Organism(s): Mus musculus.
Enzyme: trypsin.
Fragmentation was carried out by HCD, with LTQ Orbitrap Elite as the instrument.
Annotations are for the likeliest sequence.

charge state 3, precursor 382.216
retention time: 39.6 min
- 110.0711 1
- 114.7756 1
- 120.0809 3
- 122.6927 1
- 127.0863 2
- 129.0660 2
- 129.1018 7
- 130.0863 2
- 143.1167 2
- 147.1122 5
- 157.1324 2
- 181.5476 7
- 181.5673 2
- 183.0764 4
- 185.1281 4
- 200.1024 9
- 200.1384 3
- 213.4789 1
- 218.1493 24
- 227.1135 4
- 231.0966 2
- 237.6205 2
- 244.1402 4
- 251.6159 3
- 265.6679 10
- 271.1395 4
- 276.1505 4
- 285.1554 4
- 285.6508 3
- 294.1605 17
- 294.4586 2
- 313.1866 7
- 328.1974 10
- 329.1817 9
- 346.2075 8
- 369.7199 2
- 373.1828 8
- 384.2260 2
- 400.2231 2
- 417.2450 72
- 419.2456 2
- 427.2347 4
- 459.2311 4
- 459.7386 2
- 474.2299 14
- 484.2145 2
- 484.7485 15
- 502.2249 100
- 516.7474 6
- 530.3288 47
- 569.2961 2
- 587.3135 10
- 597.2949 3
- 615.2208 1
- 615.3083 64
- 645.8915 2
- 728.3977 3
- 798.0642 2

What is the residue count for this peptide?
Number of residues: 11.

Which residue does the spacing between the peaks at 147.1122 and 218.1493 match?
Spacing 71.0371 -> alanine (A), residue mass 71.0371.

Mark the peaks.
417.2450 is y4, 218.1493 is y2, 328.1974 is y3-H2O, 329.1817 is b6²⁺, 200.1024 is b2, 346.2075 is y3, 129.1018 is y1-H2O, 147.1122 is y1, 271.1395 is int. AAQ, 183.0764 is b2-NH3, 200.1384 is y2-H2O, 728.3977 is b7, 130.0863 is y1-NH3

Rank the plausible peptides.
QATDLKAAQAK [0.99]

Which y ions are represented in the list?
y1, y2, y3 and y4.